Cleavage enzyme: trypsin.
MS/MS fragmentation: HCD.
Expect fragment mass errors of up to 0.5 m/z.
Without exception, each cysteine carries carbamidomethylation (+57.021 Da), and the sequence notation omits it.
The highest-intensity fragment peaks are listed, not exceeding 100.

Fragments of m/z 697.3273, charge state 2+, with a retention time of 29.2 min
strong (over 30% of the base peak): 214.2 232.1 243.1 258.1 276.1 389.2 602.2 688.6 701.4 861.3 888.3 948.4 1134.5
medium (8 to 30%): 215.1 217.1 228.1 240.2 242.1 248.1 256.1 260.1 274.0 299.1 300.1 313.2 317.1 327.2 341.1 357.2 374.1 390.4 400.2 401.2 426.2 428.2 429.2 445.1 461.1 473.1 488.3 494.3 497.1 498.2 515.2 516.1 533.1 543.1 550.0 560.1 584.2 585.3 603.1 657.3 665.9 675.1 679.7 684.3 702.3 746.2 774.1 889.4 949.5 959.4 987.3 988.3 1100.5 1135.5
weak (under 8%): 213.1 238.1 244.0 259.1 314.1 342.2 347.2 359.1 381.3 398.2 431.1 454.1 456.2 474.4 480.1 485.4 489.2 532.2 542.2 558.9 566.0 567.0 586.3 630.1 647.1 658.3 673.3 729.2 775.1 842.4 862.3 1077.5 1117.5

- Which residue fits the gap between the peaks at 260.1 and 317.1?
  Here the gap is 57.0, a match for glycine (G) with its residue mass of 57.0.

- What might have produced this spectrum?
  {"QMGESCVNVIEK": "very strong, 99%"}

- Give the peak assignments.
  a2 at 232.1 | b2-H2O at 242.1 | b2-NH3 at 243.1 | y2-H2O at 258.1 | b2 at 260.1 | y2 at 276.1 | b3-H2O at 299.1 | b3-NH3 at 300.1 | b3 at 317.1 | y3 at 389.2 | y3 13C at 390.4 | b4-H2O at 428.2 | b4-NH3 at 429.2 | y7++ at 431.1 | y4 at 488.3 | y4 13C at 489.2 | b5-H2O at 515.2 | b5-NH3 at 516.1 | b5 at 533.1 | y5 at 602.2 | y5 13C at 603.1 | b6-H2O at 675.1 | parent-H2O++ at 688.6 | y6 at 701.4 | y6 13C at 702.3 | b7-H2O at 774.1 | y7 at 861.3 | y7 13C at 862.3 | b8-H2O at 888.3 | b8-H2O 13C at 889.4 | y8 at 948.4 | y8 13C at 949.5 | b9-H2O at 987.3 | y9 at 1077.5 | b10-H2O at 1100.5 | y10-NH3 at 1117.5 | y10 at 1134.5 | y10 13C at 1135.5